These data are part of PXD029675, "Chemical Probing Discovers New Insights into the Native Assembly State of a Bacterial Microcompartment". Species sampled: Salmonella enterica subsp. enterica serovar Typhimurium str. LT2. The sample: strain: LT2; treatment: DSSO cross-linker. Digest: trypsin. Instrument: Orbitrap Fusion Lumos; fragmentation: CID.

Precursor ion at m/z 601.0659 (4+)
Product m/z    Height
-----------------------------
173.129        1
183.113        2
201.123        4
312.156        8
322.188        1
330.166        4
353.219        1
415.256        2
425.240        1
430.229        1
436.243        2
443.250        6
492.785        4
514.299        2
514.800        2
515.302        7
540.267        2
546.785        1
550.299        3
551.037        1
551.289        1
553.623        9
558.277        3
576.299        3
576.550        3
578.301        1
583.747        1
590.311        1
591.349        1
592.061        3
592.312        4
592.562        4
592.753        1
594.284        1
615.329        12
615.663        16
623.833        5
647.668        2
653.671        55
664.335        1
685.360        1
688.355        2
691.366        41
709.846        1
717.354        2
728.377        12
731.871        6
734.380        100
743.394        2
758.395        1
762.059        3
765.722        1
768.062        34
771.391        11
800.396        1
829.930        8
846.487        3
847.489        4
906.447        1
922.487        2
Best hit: VTELDGKPVSEFDLIDHFIAR
Confidence: very high
Mods: none
Theoretical neutral mass: 2400.2325 Da
Mass error: +0.8 ppm
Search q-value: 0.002
Fragment ions: 173.13 is a2, 183.11 is b2-18, 201.12 is b2, 312.16 is b3-18, 322.19 is y5^2+, 330.17 is b3, 415.26 is a4, 425.24 is b4-18, 436.24 is y7^2+, 443.25 is b4, 492.79 is y8^2+, 540.27 is b5-18, 550.30 is y9^2+, 551.04 is y19^4+, 551.29 is y19^4+ isotope, 553.62 is y14^3+, 558.28 is b5, 576.30 is y20^4+, 576.55 is y20^4+ isotope, 578.30 is b11^2+, 615.33 is y16^3+, 615.66 is y16^3+ isotope, 623.83 is y10^2+, 653.67 is y17^3+, 688.36 is y11^2+, 691.37 is y18^3+, 731.87 is y12^2+, 734.38 is y19^3+, 743.39 is b7, 758.40 is y6, 768.06 is y20^3+, 829.93 is y14^2+, 922.49 is y16^2+